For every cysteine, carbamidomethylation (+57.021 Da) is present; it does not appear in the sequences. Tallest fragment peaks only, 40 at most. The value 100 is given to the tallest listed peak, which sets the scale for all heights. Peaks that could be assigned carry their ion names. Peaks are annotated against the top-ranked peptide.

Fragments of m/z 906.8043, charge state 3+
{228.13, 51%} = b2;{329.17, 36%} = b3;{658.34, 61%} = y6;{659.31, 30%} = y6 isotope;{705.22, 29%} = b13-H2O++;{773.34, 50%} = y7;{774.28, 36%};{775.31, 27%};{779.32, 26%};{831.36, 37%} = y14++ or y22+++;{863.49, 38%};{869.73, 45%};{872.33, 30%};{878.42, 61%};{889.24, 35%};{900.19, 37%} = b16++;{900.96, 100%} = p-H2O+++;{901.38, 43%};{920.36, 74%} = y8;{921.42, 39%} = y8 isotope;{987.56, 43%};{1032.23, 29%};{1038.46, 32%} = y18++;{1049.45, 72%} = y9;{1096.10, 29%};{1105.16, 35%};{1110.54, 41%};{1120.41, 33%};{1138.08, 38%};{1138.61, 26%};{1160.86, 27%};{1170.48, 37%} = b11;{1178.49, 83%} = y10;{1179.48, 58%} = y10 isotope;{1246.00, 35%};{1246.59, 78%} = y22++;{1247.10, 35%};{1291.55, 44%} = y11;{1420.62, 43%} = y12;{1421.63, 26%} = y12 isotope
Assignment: LNTAEDAKDVIKEIEEFDGLEALR
Match confidence: 99%
Also possible: none found
Modifications: none; Formula: C118H192N30O43; Precursor error: +5.6 ppm; Cleavages seen: 11 of 23; Taxon: Mus musculus; Observed mass: 2717.391 Da; Residues the ladder does not order: L1-N2, A4-D6, A7-I11, G19-R24

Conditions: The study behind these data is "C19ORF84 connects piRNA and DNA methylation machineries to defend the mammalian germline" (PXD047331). Material from Mus musculus was analysed. Digest: trypsin. Which instrument and fragmentation? Orbitrap Fusion Lumos and HCD. The fragment scans are low resolution (about ±0.5 m/z).